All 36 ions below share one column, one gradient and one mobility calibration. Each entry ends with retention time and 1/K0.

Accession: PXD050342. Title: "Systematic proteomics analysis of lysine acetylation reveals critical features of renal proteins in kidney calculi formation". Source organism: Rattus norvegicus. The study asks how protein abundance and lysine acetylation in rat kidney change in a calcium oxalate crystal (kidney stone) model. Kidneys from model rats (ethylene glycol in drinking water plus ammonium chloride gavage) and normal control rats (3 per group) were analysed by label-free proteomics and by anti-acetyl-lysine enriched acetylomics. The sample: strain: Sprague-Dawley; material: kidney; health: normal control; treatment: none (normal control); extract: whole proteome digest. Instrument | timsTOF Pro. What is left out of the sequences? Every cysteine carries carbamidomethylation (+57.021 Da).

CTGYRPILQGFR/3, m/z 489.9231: 41.6 min, 1/K0 0.865
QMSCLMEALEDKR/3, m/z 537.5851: 51.3 min, 1/K0 0.865
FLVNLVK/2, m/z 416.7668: 55.3 min, 1/K0 0.788
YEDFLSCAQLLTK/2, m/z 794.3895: 72.5 min, 1/K0 1.099
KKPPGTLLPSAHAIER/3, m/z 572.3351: 20.2 min, 1/K0 0.932
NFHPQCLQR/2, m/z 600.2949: 14.0 min, 1/K0 0.921
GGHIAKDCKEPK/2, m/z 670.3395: 5.5 min, 1/K0 1.006
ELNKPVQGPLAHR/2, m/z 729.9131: 13.8 min, 1/K0 1.021
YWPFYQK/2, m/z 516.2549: 54.5 min, 1/K0 0.865
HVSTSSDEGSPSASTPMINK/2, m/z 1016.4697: 17.2 min, 1/K0 1.181
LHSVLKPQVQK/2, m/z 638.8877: 10.6 min, 1/K0 0.996
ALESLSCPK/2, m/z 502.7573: 20.2 min, 1/K0 0.876
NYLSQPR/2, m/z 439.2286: 13.8 min, 1/K0 0.798
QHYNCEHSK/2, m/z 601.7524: 4.3 min, 1/K0 0.911
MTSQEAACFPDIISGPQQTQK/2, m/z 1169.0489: 58.5 min, 1/K0 1.270
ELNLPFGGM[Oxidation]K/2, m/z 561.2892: 52.5 min, 1/K0 0.874
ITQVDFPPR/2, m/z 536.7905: 38.5 min, 1/K0 0.901
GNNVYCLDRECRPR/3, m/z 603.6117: 15.0 min, 1/K0 0.871
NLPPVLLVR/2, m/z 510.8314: 63.9 min, 1/K0 0.884
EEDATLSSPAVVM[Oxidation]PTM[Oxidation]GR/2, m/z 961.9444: 35.9 min, 1/K0 1.134
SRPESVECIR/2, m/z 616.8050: 11.1 min, 1/K0 0.942
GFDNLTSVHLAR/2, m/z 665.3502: 42.9 min, 1/K0 1.014
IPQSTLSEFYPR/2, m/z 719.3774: 55.7 min, 1/K0 1.059
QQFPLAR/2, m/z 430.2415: 27.2 min, 1/K0 0.834
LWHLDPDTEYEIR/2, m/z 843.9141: 56.5 min, 1/K0 1.114
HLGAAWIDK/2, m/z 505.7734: 27.2 min, 1/K0 0.852
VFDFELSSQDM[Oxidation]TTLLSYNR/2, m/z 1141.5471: 78.2 min, 1/K0 1.288
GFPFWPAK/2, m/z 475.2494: 70.2 min, 1/K0 0.805
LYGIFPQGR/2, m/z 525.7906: 50.0 min, 1/K0 0.895
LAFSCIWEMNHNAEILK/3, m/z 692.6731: 73.8 min, 1/K0 0.959
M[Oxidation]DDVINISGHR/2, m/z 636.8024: 22.7 min, 1/K0 0.959
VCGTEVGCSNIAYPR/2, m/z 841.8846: 32.4 min, 1/K0 1.061
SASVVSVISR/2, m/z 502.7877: 33.8 min, 1/K0 0.835
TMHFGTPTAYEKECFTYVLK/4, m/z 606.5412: 56.6 min, 1/K0 0.908
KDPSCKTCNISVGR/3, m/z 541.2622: 8.7 min, 1/K0 0.831
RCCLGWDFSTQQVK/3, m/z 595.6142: 46.0 min, 1/K0 0.811